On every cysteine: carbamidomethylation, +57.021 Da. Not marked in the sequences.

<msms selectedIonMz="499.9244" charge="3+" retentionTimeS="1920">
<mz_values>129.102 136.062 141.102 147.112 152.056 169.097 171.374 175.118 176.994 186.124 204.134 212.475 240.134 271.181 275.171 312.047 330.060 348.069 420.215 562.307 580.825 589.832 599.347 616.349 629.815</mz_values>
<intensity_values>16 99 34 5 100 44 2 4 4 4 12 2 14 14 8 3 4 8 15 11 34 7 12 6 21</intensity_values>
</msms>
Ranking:
  APAPAAPRS[Phospho]PNLAGK (good)
Formula: C62H105N20O21P
Calculated mass: 1496.7501 Da
Mass error: +0.9 ppm
Explained intensity: 46%
Bond coverage: 6 of 14
Taxon: Homo sapiens
Observed mass: 1496.751 Da
Residues whose order the peaks leave open: A1-P2, P4-S9, P10-L12
Explained peaks:
* 147.11 = y1
* 204.13 = y2
* 275.17 = y3
* 599.35 = y6
* 629.82 = y12++
* 420.22 = y12+++
* 169.10 = b2
* 240.13 = b3
* 129.10 = y1-H2O
* 186.12 = y2-H2O
* 580.83 = y12-H3PO4++
* 616.35 = y13-H3PO4++
* 141.10 = a2

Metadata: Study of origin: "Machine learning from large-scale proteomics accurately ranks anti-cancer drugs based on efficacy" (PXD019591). The sample was sourced from Homo sapiens. Sample conditions: material: cancer cell line. Digestion protease: trypsin. The instrument in this experiment was Q Exactive Plus.